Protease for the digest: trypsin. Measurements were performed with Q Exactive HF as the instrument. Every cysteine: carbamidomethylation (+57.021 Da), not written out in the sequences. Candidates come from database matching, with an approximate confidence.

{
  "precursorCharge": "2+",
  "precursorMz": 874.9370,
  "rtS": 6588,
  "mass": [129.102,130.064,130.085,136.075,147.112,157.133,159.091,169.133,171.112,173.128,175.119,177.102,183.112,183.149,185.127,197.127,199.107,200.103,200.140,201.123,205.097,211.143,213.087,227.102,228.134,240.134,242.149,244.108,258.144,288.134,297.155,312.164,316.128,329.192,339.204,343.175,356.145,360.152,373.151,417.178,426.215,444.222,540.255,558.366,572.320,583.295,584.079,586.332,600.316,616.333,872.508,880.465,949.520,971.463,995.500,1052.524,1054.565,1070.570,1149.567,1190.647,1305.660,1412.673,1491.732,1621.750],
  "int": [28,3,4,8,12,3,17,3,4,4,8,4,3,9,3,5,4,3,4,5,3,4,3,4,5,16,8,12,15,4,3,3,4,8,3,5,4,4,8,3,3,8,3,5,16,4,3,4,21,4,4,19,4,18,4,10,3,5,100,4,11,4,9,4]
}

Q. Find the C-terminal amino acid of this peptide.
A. Arginine, i.e. R.

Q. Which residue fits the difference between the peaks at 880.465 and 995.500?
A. The step is 115.035; aspartate (D) has residue mass 115.027 and matches it.

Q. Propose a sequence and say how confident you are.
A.
* KEWGVPGDFFGSLPGR: 0.90

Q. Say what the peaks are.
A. 159.091: Imm-W; 169.133: internal VP-CO; 173.128: internal SL-CO; 175.119: y1; 177.102: internal FG-CO; 183.112: internal SL-H2O; 183.149: internal LP-CO; 197.127: internal VP; 201.123: internal SL; 205.097: internal FG; 211.143: internal LP; 240.134: b2-H2O; 244.108: internal WG; 258.144: b2; 288.134: internal EW-CO; 312.164: y3-NH3; 316.128: internal EW; 329.192: y3; 343.175: internal WGV; 373.151: internal EWG; 417.178: internal PGDF; 426.215: b3-H2O; 444.222: b3; 572.320: a5; 586.332: y6; 600.316: b5; 880.465: y8; 995.500: y9; 1052.524: y10; 1149.567: y11; 1305.660: y13; 1491.732: y14

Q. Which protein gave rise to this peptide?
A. Peroxiredoxin Q, chloroplastic (C6T293), residues 163 to 178; the same sequence is also encoded elsewhere (other genes: 3).

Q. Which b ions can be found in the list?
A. b2, b3 and b5.

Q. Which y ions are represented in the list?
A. y1, y3, y6, y8, y9, y10, y11, y13 and y14.